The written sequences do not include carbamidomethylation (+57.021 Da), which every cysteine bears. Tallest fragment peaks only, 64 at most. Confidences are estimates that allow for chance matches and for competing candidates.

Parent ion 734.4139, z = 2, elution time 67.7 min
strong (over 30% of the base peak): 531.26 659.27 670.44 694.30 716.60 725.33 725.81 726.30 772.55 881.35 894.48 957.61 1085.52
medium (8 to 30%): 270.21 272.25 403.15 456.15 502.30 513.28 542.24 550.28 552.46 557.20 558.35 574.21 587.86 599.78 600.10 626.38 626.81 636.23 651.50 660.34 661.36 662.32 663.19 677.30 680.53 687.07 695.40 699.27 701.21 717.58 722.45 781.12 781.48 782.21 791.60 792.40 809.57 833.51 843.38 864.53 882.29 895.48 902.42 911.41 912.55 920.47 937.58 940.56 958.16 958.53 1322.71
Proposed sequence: LGVLQNALQQQQK
Reliability: 99%
Molecular formula: C63H110N20O20
Theoretical neutral mass: 1466.8205 Da
Precursor mass error: -5.0 ppm
Bond coverage: 8 of 12
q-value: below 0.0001
Source protein: Uncharacterized protein (AB1Y20_006757, A0AB34J0S1)
Species: Prymnesium parvum
Measured neutral mass: 1466.813 Da
Order not fixed by the main ion series: L1-V3, Q11-K13
Peak identities: 403.15 y3, 531.26 y4, 659.27 y5, 772.55 y6, 843.38 y7, 957.61 y8, 1085.52 y9, 600.10 y10 2+, 270.21 b3, 809.57 b8, 937.58 b9, 513.28 y4-H2O, 940.56 y8-NH3, 791.60 b8-H2O, 792.40 b8-NH3, 920.47 b9-NH3, 725.81 parent-H2O 2+, 660.34 y5 isotope

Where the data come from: organism=Prymnesium parvum. Experimental condition: strain: 12B1; material: lyophilized cell pellet; extract: tryptic peptides (urea/SDS lysate). Peptides were produced with trypsin as the protease. The instrument was Orbitrap Fusion, and the fragmentation method was CID. Fragments were measured at unit resolution, so match them within 0.5 m/z.